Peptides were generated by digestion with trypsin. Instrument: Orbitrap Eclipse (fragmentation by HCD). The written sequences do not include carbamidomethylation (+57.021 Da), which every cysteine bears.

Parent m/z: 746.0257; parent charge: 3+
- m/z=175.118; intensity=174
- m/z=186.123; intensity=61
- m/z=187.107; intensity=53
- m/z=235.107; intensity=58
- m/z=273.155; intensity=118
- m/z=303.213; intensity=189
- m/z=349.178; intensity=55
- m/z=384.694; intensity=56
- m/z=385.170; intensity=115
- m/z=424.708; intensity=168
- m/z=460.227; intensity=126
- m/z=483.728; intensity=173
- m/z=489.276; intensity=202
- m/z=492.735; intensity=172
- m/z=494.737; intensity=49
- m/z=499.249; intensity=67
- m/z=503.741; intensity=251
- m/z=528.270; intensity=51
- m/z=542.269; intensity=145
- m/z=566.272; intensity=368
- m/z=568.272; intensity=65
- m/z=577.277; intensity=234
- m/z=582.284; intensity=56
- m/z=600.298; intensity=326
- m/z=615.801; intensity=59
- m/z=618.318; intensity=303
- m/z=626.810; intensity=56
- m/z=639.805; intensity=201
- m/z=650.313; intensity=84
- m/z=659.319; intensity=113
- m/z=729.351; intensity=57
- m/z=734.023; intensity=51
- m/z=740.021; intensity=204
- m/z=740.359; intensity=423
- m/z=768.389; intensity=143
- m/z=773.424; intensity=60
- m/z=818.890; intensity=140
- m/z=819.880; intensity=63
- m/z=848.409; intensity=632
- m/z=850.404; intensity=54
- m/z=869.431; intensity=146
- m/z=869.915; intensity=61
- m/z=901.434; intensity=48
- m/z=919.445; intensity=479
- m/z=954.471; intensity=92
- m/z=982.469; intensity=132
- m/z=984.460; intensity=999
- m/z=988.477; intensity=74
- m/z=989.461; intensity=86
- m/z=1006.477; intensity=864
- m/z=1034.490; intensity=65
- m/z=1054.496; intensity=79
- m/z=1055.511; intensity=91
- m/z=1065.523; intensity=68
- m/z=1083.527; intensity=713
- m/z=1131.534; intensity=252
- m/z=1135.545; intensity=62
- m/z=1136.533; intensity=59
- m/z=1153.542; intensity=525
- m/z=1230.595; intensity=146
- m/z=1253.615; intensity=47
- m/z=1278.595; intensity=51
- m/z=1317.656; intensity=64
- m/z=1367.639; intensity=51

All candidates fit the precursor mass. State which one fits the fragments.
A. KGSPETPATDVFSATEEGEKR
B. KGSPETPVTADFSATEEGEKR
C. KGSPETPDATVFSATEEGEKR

A; KGSPETPATDVFSATEEGEKR. b and y ions matched to peaks: 32 for A, 27 for B and 30 for C.

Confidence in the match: firm, 99%
Fragment assignments:
175.118 y1
186.123 b2
235.107 FS internal
273.155 b3
303.213 y2
349.178 b7²⁺
384.694 b8²⁺
385.170 PATD internal
424.708 y7²⁺
460.227 y8²⁺
483.728 b10-H2O²⁺
489.276 y4
492.735 b10²⁺
494.737 y9-H2O²⁺
499.249 b5
503.741 y9²⁺
542.269 b11²⁺
568.272 y10-H2O²⁺
577.277 y10²⁺
582.284 b6-H2O
600.298 b6
615.801 b12²⁺
618.318 y5
626.810 y11²⁺
650.313 b13-H2O²⁺
659.319 b13²⁺
729.351 y6-H2O
740.021 parent-H2O³⁺
740.359 parent-NH3³⁺
768.389 b8
818.890 y15²⁺
848.409 y7
869.431 b9
901.434 y8-H2O
919.445 y8
982.469 y18²⁺
984.460 b10
1006.477 y9
1054.496 y20²⁺
1065.523 b11-H2O
1083.527 b11
1135.545 y10-H2O
1153.542 y10
1230.595 b12
1367.639 y12